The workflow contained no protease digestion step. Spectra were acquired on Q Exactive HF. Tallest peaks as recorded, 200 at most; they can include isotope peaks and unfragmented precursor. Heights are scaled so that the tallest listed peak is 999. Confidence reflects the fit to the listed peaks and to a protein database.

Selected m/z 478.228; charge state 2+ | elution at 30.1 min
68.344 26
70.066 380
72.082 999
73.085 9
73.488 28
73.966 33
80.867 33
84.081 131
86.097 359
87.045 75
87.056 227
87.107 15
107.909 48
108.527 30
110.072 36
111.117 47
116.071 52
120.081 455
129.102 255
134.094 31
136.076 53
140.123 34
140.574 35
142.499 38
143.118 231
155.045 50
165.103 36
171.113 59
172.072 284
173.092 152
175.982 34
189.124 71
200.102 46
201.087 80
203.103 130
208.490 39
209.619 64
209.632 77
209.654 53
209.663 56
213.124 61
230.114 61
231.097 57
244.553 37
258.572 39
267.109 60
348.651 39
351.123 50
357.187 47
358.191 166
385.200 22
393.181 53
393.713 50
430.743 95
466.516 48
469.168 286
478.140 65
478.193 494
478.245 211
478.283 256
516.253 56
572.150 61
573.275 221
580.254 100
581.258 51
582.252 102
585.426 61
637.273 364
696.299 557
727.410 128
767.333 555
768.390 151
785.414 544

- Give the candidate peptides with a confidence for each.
  HESDINAVA (confidence 98%)

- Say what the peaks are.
  72.082 -> imm V; 696.299 -> b6; 767.333 -> b7; 86.097 -> imm L/I; 469.168 -> b4; 87.056 -> imm N; 582.252 -> b5; 189.124 -> y2; 267.109 -> b2; 171.113 -> y2-H2O; 348.651 -> b6^2+; 110.072 -> imm H; 73.085 -> imm V 13C

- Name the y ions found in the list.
  y2.

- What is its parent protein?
  Guanine nucleotide-binding protein G(I)/G(S)/G(T) subunit beta-2 (GNB2, P62879), residues 225 to 233.